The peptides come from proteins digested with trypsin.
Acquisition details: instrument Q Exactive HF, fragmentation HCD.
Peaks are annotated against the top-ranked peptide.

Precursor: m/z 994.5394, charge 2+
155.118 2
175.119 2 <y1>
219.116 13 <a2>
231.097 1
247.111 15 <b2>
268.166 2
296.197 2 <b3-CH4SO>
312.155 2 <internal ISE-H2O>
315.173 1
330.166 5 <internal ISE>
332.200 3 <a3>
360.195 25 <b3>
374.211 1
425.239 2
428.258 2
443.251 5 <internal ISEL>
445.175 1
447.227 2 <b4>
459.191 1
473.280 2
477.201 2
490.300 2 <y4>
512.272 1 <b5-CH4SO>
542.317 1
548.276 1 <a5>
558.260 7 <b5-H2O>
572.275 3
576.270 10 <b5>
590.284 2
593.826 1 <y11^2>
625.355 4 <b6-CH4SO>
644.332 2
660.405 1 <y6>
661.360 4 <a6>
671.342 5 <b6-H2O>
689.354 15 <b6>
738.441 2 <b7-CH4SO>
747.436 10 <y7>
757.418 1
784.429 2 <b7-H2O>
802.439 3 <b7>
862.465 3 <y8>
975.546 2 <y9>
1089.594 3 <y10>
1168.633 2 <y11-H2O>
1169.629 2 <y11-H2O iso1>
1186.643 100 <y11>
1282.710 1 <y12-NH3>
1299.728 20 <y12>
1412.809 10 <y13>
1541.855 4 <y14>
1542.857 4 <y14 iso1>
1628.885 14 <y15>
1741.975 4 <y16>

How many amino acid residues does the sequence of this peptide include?
The peptide has 18 residues.

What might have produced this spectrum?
{"M(ox)VISELLPNLDSGLTTLR": 0.99}